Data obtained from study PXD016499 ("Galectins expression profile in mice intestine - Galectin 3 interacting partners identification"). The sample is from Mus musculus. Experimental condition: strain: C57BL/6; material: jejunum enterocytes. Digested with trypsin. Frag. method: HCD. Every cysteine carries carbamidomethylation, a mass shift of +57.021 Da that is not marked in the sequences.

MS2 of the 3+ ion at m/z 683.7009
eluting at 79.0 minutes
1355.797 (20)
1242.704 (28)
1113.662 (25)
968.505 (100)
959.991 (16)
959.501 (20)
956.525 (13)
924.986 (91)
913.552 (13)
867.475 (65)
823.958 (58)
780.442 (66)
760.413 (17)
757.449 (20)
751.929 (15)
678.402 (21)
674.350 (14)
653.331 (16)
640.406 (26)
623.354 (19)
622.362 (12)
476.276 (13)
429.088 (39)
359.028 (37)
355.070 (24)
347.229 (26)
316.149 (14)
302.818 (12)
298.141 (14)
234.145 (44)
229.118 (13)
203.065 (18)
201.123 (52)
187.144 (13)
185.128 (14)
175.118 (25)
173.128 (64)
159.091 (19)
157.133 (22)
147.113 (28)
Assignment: LSDSSGFLESIRPALELSK
How sure: 99%
Molecular formula: C90H149N23O31
Precursor error: +0.9 ppm
Intensity explained: 74%
Cleavages seen: 15 of 18
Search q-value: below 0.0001
Matched peaks: 147.113: y(1), 157.133: int. AL-CO, 173.128: a(2), 185.128: int. AL, 201.123: b(2), 203.065: int. SD, 234.145: y(2), 298.141: b(3)-H2O, 316.149: b(3), 347.229: y(3), 476.276: y(4), 678.402: y(12)^2+, 751.929: y(13)^2+, 757.449: y(7), 780.442: y(14)^2+, 823.958: y(15)^2+, 867.475: y(16)^2+, 913.552: y(8), 924.986: y(17)^2+, 959.501: y(18)-H2O^2+, 959.991: y(18)-NH3^2+, 968.505: y(18)^2+, 1113.662: y(10), 1242.704: y(11), 1355.797: y(12)